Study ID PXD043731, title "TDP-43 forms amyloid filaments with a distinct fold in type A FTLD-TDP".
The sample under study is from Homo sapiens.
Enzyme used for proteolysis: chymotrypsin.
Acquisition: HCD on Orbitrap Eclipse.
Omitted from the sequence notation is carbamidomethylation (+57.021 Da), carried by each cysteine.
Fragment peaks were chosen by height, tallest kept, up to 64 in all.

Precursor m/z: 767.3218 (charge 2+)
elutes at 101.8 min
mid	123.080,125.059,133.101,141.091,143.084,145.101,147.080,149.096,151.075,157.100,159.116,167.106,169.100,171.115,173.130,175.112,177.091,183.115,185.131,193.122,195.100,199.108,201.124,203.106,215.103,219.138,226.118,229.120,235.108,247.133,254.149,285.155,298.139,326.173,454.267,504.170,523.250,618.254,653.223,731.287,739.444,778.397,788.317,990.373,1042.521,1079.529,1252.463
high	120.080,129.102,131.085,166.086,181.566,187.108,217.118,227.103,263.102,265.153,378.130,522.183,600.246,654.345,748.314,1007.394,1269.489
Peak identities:
m/z 120.080: F immonium
m/z 166.086: y(1)
m/z 129.102: a(2)
m/z 1269.489: b(12)
m/z 600.246: b(6)-NH3
m/z 1007.394: b(10)
m/z 748.314: b(7)
m/z 378.130: int DFD
m/z 265.153: y(2)
m/z 285.155: b(3)
m/z 731.287: b(7)-NH3
m/z 157.100: b(2)
m/z 1252.463: b(12)-NH3
m/z 990.373: b(10)-NH3
m/z 788.317: b(8)-NH3
Putative peptide: VGQSMNMGSDFDVF (90%)
PTMs: none | Molecular formula: C65H96N16O23S2 | Mass error: +1.0 ppm | Protein: Protein-glutamine gamma-glutamyltransferase 2 (TGM2, P21980) | Location: 479-492 | Precursor neutral mass: 1532.629 Da